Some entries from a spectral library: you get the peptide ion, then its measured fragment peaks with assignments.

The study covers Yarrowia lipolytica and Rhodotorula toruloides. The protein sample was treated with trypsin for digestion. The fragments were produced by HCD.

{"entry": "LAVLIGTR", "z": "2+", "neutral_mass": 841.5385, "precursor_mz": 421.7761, "mz_array": [658.424, 559.356, 446.272, 185.128, 729.460, 333.188, 157.133, 308.197, 284.197, 393.286, 185.165, 213.160, 175.119, 239.175, 515.319, 211.144, 324.229, 397.281, 167.118, 183.149, 178.322, 369.288, 316.162, 743.429, 628.403, 195.113, 143.117, 110.071, 120.081, 199.180, 429.244, 227.176, 276.167, 542.330, 307.211, 136.076, 259.140, 439.842, 559.458, 173.132], "intensity_array": [999, 980, 846, 677, 436, 416, 402, 395, 358, 212, 155, 119, 105, 103, 94, 79, 75, 69, 63, 60, 59, 55, 55, 52, 48, 48, 46, 38, 36, 31, 31, 30, 29, 29, 29, 28, 27, 26, 23, 22], "ann": ["y6", "y5", "y4", "b2", "y7", "y3", "a2", "", "b3", "", "int VL-CO", "int VL", "y1", "", "", "", "", "b4", "b2-H2O", "", "", "a4", "y3-NH3", "", "", "", "", "", "", "int LI-CO", "y4-NH3", "int LI", "y2", "y5-NH3", "", "", "y2-NH3", "", "", ""]}
Reliability: 0.99

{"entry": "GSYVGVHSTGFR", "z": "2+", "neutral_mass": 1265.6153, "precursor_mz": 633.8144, "mz_array": [860.437, 704.347, 480.257, 290.113, 567.289, 136.075, 624.811, 430.722, 959.505, 561.789, 308.124, 803.415, 352.677, 379.201, 700.341, 464.214, 446.204, 605.305, 407.193, 175.118, 535.288, 545.272, 615.805, 436.219, 563.282, 1122.568, 402.212, 787.375, 235.144, 672.345, 842.426, 110.071, 362.173, 686.334, 1092.507, 365.146, 843.410, 343.672, 421.718, 471.252], "intensity_array": [999, 615, 384, 371, 286, 274, 263, 237, 232, 185, 180, 169, 131, 83, 82, 73, 53, 53, 51, 48, 46, 44, 44, 42, 36, 35, 34, 34, 34, 34, 26, 26, 26, 23, 21, 21, 21, 21, 18, 18], "ann": ["y8", "y6", "y4", "b3-H2O", "y5", "imm. Y", "precursor-H2O 2+", "y8 2+", "y9", "y10 2+", "b3", "y7", "y6 2+", "", "b7", "b5", "b5-H2O", "y11 2+", "b4", "y1", "a6", "b6-H2O", "", "a5", "b6", "y10", "y7 2+", "b8", "", "a7", "y8-H2O", "imm. H", "", "y6-H2O", "b11", "", "y8-NH3", "y6-H2O 2+", "y8-H2O 2+", "y9-H2O 2+"]}
Reliability: 0.99